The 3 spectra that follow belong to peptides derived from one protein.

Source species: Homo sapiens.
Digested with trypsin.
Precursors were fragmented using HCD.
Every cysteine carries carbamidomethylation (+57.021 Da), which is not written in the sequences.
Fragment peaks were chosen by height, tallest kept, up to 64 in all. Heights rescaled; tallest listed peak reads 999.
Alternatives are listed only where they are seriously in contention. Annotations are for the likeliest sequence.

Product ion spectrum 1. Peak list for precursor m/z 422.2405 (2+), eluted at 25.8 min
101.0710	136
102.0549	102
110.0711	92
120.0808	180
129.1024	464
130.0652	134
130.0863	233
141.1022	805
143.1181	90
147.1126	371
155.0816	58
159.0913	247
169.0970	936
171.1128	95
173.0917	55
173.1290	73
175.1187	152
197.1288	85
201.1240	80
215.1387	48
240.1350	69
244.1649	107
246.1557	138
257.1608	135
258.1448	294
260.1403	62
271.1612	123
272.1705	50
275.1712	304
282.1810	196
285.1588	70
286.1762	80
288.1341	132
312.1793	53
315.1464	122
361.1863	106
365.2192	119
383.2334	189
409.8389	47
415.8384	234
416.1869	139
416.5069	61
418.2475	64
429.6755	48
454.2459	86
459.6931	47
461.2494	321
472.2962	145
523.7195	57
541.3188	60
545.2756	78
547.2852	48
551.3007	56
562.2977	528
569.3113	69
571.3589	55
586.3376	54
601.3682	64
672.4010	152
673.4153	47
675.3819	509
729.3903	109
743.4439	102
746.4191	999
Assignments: 147.1126 (y1), 275.1712 (y2), 461.2494 (y3), 562.2977 (y4), 675.3819 (y5), 746.4191 (y6), 169.0970 (b2), 282.1810 (b3), 569.3113 (b5), 129.1024 (y1-H2O), 130.0863 (y1-NH3), 257.1608 (y2-H2O), 258.1448 (y2-NH3), 545.2756 (y4-NH3), 729.3903 (y6-NH3), 365.2192 (b4-H2O), 551.3007 (b5-H2O), 141.1022 (a2), 197.1288 (int(IT-H2O)), 215.1387 (int(IT)), 260.1403 (int(TW-CO)), 286.1762 (int(AIT)), 288.1341 (int(TW)), 315.1464 (int(WQ)), 101.0710 (imm(Q)), 159.0913 (imm(W))
Best hit: PAITWQK
Reliability: 0.99

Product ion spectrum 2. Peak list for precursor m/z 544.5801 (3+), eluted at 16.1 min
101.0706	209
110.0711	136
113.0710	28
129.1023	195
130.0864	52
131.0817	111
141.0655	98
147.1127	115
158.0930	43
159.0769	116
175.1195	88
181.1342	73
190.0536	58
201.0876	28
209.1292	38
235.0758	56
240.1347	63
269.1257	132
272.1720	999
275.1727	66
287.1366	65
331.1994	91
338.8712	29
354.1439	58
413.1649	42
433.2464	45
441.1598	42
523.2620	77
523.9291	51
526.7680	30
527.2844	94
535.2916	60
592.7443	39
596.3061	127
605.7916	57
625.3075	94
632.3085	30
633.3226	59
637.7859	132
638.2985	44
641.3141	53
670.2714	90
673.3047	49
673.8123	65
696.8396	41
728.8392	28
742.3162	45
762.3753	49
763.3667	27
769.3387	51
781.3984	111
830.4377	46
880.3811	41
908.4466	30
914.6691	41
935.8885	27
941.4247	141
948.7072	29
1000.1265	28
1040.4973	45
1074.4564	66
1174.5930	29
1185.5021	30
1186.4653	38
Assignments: 175.1195 (y1), 272.1720 (y2), 625.3075 (y5), 781.3984 (y7), 941.4247 (y8), 1040.4973 (y9), 637.7859 (y11++), 673.3047 (y12++), 159.0769 (b2), 287.1366 (b3), 158.0930 (y1-NH3), 605.7916 (y11-CH4SO++), 141.0655 (b2-H2O), 269.1257 (b3-H2O), 131.0817 (a2), 235.0758 (int(SM(ox))), 354.1439 (int(THD)), 101.0706 (imm(Q)), 110.0711 (imm(H)), 673.8123 (y12++ 13C)
Best hit: GTQASM(ox)VCGVTHDPR
Reliability: 0.99

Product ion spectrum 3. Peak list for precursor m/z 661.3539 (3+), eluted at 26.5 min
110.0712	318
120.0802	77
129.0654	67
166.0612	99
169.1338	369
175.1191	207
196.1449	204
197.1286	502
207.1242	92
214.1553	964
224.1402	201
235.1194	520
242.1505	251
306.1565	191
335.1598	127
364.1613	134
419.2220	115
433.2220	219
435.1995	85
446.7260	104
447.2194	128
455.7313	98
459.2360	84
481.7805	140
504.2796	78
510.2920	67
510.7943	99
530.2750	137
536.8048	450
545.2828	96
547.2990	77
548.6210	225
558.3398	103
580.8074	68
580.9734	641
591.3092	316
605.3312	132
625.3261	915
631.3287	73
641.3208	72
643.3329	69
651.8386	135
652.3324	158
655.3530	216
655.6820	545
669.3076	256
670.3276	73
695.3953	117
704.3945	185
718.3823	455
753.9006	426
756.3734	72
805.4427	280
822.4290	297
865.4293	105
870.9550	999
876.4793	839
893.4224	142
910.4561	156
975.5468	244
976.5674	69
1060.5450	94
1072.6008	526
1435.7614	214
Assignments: 175.1191 (y1), 504.2796 (y4), 591.3092 (y5), 704.3945 (y6), 805.4427 (y7), 876.4793 (y8), 975.5468 (y9), 1072.6008 (y10), 536.8048 (y10++), 605.3312 (y11++), 1435.7614 (y13), 718.3823 (y13++), 753.9006 (y14++), 822.4290 (y15++), 548.6210 (y15+++), 870.9550 (y16++), 580.9734 (y16+++), 242.1505 (b2), 547.2990 (b5), 910.4561 (b8), 455.7313 (b8++), 224.1402 (b2-H2O), 459.2360 (b4-NH3), 530.2750 (b5-NH3), 756.3734 (b7-NH3), 893.4224 (b8-NH3), 446.7260 (b8-H2O++), 447.2194 (b8-NH3++), 545.2828 (b10-NH3++), 214.1553 (a2), 655.3530 (prec-H2O+++), 655.6820 (prec-NH3+++), 169.1338 (int(PV-CO)), 197.1286 (int(PV)), 207.1242 (int(PH-CO)), 235.1194 (int(PH)), 306.1565 (int(PHA)), 364.1613 (int(PEH)), 435.1995 (int(HAPE)), 669.3076 (int(PHAPEH)), 110.0712 (imm(H))
Best hit: QLPHAPEHPVATLSTVER
Reliability: 0.99

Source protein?
Protein sidekick-2 (SDK2, Q58EX2).